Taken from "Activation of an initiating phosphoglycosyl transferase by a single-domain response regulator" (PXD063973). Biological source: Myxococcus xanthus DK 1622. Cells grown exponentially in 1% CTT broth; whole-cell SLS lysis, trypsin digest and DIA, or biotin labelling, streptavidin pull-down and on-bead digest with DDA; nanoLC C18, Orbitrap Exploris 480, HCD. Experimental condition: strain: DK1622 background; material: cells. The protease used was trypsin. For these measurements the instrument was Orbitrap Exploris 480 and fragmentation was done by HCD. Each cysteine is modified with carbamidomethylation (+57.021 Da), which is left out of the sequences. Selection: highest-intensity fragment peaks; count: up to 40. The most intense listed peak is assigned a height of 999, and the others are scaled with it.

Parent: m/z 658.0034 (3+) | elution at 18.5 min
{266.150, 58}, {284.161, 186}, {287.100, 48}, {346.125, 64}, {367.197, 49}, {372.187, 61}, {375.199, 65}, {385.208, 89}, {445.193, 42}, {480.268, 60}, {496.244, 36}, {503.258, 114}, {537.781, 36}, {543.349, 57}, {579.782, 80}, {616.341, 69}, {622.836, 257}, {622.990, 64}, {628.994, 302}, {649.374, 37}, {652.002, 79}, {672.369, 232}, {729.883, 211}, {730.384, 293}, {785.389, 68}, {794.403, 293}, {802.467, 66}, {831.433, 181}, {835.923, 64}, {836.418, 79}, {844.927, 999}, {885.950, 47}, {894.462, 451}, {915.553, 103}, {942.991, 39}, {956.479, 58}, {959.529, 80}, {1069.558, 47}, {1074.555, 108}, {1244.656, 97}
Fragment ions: 375.199 = y3, 503.258 = y4, 616.341 = y5, 730.384 = y6, 831.433 = y7, 959.529 = y8, 480.268 = y8(2+), 1074.555 = y9, 537.781 = y9(2+), 1244.656 = y11, 622.836 = y11(2+), 672.369 = y12(2+), 729.883 = y13(2+), 794.403 = y14(2+), 844.927 = y15(2+), 894.462 = y16(2+), 942.991 = y17(2+), 628.994 = y17(3+), 284.161 = b3, 385.208 = b4, 835.923 = y15-18(2+), 836.418 = y15-17(2+), 885.950 = y16-17(2+), 266.150 = b3-18, 367.197 = b4-18, 496.244 = b5-18, 652.002 = p-18(3+), 346.125 = int. TED, 445.193 = int. VTED
Hits: {"SPVTEDVGLDKTNIQAER": "99%"}
PTMs: none | Chemical formula: C82H138N24O32 | Mass error: -1.3 ppm | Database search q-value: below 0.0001 | Organism: Myxococcus xanthus | Neutral mass: 1970.988 Da | Residues whose order the peaks leave open: G8-L9, A16-R18
Apparently also in the isolation window: GGDGILKEGEIVK (2+), giving 287.100 = b4, 802.467 = y7, 915.553 = y8, 1069.558 = b11